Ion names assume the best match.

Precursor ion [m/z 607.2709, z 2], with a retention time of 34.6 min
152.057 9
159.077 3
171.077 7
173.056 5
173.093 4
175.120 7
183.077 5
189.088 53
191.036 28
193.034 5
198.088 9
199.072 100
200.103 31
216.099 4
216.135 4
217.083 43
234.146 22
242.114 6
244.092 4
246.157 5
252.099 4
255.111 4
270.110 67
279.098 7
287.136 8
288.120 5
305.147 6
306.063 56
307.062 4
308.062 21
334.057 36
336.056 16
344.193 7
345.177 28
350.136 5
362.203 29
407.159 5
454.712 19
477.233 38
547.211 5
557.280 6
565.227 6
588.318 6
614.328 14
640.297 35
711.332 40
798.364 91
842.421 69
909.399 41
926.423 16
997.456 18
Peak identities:
- b2-H2O+, 199.072
- y7+, 798.364
- b3-H2O+, 270.110
- a2+, 189.088
- b2+, 217.083
- y8-NH3+, 909.399
- y6+, 711.332
- y4+, 477.233
- y5+, 640.297
- int AQ, 200.103
- y3+, 362.203
- y3-NH3+, 345.177
- y2+, 234.146
- y8-H2O++, 454.712
- y9+, 997.456
- y8+, 926.423
- int QS-H2O, 198.088
- int AQS, 287.136
- int YD, 279.098
- y3-H2O+, 344.193
- int AYD, 350.136
- b3+, 288.120
- int YDQ, 407.159
- int QS, 216.099
- y2-H2O+, 216.135
- int DQ, 244.092
- int TA, 173.093
- int SA, 159.077
Possible peptides:
* DTAQSAYDQSK, confident
Chemical formula: C49H76N14O22; Precursor error: +1.1 ppm; Intensity explained: 69%; Cleavages seen: 8 of 10; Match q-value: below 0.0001; Organism: Ruegeria pomeroyi; Precursor neutral mass: 1212.527 Da

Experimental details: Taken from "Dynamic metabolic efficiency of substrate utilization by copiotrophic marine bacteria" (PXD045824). The study's record names Alteromonas macleodii and Ruegeria pomeroyi DSS-3. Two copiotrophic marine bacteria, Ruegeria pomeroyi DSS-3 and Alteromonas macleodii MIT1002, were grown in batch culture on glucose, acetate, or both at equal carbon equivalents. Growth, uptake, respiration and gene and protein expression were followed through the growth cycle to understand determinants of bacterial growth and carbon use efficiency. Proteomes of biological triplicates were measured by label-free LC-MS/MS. Sample details: strain: DSS-3; material: cells; medium: acetate. Proteins were digested with trypsin. Instrument of acquisition: Orbitrap Fusion.